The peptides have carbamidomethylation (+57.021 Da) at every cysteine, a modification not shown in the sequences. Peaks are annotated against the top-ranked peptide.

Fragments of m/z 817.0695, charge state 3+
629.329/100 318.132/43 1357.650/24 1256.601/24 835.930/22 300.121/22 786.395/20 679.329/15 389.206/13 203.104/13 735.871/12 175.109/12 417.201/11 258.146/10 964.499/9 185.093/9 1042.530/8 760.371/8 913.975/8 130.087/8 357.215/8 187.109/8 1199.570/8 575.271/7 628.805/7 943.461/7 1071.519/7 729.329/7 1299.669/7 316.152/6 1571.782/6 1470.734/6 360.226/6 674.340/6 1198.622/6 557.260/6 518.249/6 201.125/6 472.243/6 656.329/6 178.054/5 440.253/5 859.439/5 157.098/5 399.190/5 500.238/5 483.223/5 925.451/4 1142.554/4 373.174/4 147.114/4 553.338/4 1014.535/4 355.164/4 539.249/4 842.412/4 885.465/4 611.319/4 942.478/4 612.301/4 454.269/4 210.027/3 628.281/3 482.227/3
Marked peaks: none made
Sequence: no reliable match
Measured neutral mass: 2448.187 Da

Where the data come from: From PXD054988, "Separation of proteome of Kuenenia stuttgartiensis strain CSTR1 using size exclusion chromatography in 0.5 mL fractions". The sample was sourced from Candidatus Kuenenia stuttgartensis. Conditions of this sample: run type: fraction series; strain: CSTR1; material: cell extract; extract: size exclusion fraction F18 (0.5 mL); fraction: F18. Cleaved with trypsin. Instrument: Orbitrap Fusion; fragmentation: HCD.